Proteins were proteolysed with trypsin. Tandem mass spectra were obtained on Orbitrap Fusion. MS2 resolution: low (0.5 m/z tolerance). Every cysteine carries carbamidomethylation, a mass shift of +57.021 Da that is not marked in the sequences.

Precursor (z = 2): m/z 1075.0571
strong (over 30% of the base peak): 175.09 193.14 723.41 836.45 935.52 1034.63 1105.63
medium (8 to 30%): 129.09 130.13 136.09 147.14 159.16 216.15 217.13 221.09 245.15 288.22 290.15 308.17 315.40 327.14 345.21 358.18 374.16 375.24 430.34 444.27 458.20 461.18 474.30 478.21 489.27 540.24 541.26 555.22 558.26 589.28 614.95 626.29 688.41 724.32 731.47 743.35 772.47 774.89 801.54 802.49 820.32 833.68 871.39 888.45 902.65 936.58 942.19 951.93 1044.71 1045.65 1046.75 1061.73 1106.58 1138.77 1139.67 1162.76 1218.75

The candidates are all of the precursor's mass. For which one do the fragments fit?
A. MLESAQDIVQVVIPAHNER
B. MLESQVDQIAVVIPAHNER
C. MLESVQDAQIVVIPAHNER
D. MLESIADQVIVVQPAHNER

Answer: B
Compare the matched b and y ions: 13 for A, 17 for B, 13 for C and 9 for D.

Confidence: 99%
Peak identities:
| m/z | ion |
|---|---|
| 723.41 | y6 |
| 1105.63 | y10 |
| 836.45 | y7 |
| 935.52 | y8 |
| 175.09 | y1 |
| 1034.63 | y9 |
| 1106.58 | y10 M+1 |
| 1218.75 | y11 |
| 724.32 | y6 M+1 |
| 731.47 | y13^2 |
| 217.13 | a2 |
| 936.58 | y8 M+1 |
| 589.28 | b5 |
| 688.41 | b6 |
| 626.29 | y5 |
| 374.16 | b3 |
| 555.22 | y4 |
| 245.15 | b2 |
| 461.18 | b4 |
| 888.45 | y16^2 |